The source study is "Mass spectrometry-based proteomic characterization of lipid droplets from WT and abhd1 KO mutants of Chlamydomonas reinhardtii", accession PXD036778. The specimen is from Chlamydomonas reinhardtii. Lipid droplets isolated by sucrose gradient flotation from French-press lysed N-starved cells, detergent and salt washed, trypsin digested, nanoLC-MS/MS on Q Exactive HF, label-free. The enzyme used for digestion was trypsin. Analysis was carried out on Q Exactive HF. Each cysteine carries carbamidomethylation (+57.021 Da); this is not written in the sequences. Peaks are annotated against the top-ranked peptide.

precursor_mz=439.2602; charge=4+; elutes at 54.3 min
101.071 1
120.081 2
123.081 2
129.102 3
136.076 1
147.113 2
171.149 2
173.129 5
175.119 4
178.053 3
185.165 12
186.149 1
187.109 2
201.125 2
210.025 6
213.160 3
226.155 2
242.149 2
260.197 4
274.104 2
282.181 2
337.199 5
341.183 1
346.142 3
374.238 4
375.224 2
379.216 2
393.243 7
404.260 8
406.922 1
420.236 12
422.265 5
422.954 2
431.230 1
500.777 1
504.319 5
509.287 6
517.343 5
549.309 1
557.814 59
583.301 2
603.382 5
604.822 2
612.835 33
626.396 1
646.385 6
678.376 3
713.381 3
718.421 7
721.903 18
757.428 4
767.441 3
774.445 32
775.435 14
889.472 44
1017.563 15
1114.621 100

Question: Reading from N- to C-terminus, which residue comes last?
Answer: Arginine [R].

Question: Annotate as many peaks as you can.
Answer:
175.119 y1 +R
404.260 y3 +TK
517.343 y4 +L
646.385 y5 +E
774.445 y6 +Q
889.472 y7 +D
1017.563 y8 +K
509.287 y8 2+
1114.621 y9 +P
557.814 y9 2+
678.376 y11 2+ +LQ
721.903 y12 2+ +S
213.160 b2 +LV
757.428 y6-NH3
379.216 y6-NH3 2+
500.777 y8-NH3 2+
549.309 y9-NH3 2+
612.835 y10-H2O 2+
713.381 y12-NH3 2+
185.165 a2
173.129 int. SL-CO
187.109 int. VS
201.125 int. SL
226.155 int. PK
242.149 int. LQ
341.183 int. PKD
101.071 imm. Q

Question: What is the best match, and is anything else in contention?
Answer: LVVSLQPKDQELTKR (very strong, 99%)

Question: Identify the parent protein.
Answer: Peroxisomal biogenesis factor 11 (CHLRE_12g540500v5, A0A2K3D6X8), residues 35 to 49.

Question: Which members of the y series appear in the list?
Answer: y1, y3, y4, y5, y6, y7, y8, y9, y11 and y12.